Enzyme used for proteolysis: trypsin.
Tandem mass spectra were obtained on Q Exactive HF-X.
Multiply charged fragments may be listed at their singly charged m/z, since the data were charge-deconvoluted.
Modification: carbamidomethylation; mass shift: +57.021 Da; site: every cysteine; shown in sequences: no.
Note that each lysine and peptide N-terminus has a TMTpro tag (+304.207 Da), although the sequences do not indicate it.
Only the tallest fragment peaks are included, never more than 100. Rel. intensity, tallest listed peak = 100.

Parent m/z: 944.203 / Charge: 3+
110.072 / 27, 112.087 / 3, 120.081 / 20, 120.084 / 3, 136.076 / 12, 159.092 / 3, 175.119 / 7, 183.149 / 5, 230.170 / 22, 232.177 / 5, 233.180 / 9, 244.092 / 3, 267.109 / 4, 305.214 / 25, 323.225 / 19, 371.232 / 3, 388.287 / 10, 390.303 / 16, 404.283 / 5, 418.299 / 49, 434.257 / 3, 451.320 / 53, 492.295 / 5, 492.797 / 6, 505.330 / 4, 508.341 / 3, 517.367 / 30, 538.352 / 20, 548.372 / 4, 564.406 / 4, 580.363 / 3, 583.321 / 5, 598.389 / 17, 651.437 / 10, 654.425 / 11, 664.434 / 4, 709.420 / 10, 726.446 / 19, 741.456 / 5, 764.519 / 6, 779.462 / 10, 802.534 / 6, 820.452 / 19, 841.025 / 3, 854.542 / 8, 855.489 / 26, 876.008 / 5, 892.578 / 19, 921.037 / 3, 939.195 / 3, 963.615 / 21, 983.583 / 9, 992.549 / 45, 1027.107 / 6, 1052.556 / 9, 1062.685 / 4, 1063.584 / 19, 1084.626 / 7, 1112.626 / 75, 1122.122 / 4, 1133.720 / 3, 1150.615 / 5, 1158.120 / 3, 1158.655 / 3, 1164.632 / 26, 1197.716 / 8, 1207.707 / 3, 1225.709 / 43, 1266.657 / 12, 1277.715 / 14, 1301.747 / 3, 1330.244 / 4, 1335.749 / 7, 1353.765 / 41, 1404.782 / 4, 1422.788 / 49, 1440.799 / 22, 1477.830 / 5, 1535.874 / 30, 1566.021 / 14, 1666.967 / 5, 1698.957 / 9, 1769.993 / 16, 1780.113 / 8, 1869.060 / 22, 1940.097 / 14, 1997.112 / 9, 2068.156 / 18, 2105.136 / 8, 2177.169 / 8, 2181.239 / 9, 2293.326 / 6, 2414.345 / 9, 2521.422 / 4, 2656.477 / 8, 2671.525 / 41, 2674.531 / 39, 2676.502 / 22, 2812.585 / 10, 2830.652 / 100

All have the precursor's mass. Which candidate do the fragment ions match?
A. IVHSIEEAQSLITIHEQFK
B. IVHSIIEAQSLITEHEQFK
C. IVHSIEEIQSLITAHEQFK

C, namely IVHSIEEIQSLITAHEQFK.

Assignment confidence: 0.99
Explained peaks:
ion	m/z
b7	1112.63
y1	451.32
b10-H2O	1422.79
b1	418.30
y5	992.55
b8	1225.71
b9	1353.77
b11-H2O	1535.87
b2	517.37
H immonium	110.07
y7	1164.63
y4	855.49
tag ion	305.21
b10	1440.80
F immonium	120.08
y3	726.45
y6	1063.58
y2	598.39
a1	390.30
y8	1277.72
b3	654.43
y3-NH3	709.42
b6	983.58
b16	2105.14
a8	1197.72
y16	2177.17
b5	854.54
b9-H2O	1335.75
a7	1084.63
b12	1666.97
b6 2+	492.30
y10	1477.83
b4	741.46
HE internal	267.11
b8-H2O	1207.71
b4 2+	371.23